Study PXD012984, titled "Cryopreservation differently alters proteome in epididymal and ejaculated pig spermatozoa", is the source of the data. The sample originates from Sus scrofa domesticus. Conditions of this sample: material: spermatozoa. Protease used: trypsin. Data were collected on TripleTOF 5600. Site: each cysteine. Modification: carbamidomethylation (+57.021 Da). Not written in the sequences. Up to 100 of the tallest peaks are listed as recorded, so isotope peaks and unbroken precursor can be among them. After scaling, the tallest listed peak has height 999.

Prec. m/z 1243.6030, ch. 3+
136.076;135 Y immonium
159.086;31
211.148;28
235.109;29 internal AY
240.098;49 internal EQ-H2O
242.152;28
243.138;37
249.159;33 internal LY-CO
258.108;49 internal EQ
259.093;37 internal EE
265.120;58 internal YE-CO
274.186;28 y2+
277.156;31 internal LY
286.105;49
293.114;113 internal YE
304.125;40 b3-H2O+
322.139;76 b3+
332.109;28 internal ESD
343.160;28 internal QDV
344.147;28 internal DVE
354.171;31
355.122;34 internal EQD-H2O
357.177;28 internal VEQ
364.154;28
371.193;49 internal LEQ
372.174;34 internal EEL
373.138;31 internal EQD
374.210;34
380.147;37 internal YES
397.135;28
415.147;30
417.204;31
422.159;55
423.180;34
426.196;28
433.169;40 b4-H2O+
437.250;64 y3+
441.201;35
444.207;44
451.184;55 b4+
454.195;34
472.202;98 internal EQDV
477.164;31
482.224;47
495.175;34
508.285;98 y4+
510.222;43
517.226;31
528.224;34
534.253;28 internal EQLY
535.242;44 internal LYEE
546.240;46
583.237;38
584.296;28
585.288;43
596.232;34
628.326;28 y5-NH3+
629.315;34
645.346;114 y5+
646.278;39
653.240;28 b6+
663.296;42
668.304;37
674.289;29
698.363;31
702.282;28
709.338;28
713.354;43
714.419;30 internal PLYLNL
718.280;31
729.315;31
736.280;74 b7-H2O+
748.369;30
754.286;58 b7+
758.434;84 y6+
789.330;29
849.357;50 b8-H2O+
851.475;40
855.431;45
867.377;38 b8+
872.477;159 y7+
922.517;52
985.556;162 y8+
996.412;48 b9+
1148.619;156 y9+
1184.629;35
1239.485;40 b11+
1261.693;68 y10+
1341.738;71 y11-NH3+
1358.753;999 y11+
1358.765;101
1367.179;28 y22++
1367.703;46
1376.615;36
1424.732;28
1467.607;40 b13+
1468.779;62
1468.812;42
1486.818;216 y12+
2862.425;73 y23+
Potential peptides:
1. SAYESDTLEQDVEQLYEELQPLYLNLHAYVR, 99%
PTMs: none
Calculated monoisotopic mass: 3727.7894 Da
Error: -0.6 ppm
Matched intensity: 68%
Neutral mass: 3727.787 Da